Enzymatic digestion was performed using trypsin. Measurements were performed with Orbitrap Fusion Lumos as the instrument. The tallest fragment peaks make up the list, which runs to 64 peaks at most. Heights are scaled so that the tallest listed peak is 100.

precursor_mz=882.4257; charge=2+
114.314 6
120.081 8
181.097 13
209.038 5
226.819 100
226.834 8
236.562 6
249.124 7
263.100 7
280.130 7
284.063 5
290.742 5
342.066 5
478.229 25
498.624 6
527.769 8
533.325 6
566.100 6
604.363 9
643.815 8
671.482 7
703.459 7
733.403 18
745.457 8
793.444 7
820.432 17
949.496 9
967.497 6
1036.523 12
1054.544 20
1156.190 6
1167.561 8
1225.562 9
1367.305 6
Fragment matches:
mz,ion
280.130,y2 +FN
478.229,y4 +PT
533.325,b2 +(tmtpro)-ID
604.363,b3 +A
733.403,b4 +E
820.432,b5 +S
967.497,b6 +F
1054.544,b7 +S
263.100,y2-NH3
949.496,b6-H2O
1036.523,b7-H2O
1167.561,b8-H2O
120.081,immonium F
Match: (tmtpro)-IDAESFSMTPTFN (prob. 99%)
PTMs: a TMTpro tag on the N-terminus; Formula: C72[13C]7H119N15[15N]2O26S; Precursor mass error: -2.3 ppm; Bond coverage: 8 of 12; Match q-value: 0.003; Protein match: Transketolase-like pyrimidine-binding domain-containing protein (Bd3475, Q6MHR5); Species: Bdellovibrio bacteriovorus; Peptide ends: one end was not made by the enzyme